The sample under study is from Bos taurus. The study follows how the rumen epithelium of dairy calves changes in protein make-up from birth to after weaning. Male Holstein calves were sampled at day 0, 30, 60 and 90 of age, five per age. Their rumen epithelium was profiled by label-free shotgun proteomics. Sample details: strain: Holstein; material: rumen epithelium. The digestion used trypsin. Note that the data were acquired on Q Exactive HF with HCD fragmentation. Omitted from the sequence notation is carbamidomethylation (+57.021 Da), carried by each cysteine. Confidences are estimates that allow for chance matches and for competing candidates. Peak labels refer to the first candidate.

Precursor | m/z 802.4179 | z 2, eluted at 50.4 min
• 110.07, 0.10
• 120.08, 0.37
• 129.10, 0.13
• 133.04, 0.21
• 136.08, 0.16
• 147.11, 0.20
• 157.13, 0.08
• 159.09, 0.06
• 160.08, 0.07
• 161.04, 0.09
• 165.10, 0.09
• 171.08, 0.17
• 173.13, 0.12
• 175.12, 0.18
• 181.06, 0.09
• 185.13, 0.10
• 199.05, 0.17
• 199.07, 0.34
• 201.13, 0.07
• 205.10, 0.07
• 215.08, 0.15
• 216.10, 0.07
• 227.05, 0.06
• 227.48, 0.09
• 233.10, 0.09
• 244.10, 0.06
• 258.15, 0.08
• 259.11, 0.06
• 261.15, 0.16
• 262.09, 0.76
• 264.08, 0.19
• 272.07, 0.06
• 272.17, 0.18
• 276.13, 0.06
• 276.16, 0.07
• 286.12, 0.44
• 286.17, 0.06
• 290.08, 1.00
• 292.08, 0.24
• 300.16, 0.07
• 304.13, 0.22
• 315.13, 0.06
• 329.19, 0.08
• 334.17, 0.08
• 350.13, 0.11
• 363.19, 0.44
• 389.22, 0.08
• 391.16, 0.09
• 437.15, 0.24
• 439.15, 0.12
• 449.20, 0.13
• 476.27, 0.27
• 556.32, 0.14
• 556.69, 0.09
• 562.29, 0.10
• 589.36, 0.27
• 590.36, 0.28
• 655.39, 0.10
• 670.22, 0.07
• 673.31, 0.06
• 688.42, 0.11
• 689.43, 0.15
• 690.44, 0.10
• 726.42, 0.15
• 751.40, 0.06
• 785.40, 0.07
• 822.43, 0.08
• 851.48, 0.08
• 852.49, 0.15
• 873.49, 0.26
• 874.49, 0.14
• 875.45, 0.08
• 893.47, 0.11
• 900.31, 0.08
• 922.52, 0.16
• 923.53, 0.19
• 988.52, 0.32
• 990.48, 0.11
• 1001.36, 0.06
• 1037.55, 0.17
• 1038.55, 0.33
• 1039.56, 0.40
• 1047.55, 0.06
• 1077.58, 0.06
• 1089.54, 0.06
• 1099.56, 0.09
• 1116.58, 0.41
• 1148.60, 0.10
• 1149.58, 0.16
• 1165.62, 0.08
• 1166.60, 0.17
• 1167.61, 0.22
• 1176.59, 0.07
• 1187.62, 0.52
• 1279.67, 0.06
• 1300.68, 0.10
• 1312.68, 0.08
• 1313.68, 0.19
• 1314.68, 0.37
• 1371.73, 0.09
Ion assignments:
120.08	immonium F
175.12	y1+
205.10	a2+
215.08	b2-H2O+
233.10	b2+
272.17	y2+
286.12	b3-H2O+
286.17	internal TAL
304.13	b3+
315.13	internal AQD
329.19	y3+
391.16	internal QDF
556.32	y5+
655.39	y6+
726.42	y7+
873.49	y8+
988.52	y9+
1099.56	y10-NH3+
1116.58	y10+
1187.62	y11+
1371.73	y13+
Top hit: MTALAQDFAVNLGPR
Probability: 99%
Theoretical neutral mass: 1602.8188 Da | Backbone bonds with an ion: 12 of 14 | Taxon: Bos taurus | Measured neutral mass: 1602.821 Da | Order taken from the database: M1-T2, N11-L12
Probably co-isolated: EPACDDPDTEQAALAAVDYINK, 3+, precursor 802.70. Ions: y1+ 147.11, y2+ 261.15, y6+ 751.40, y7+ 822.43, y8+ 893.47, b8+ 900.31, b9+ 1001.36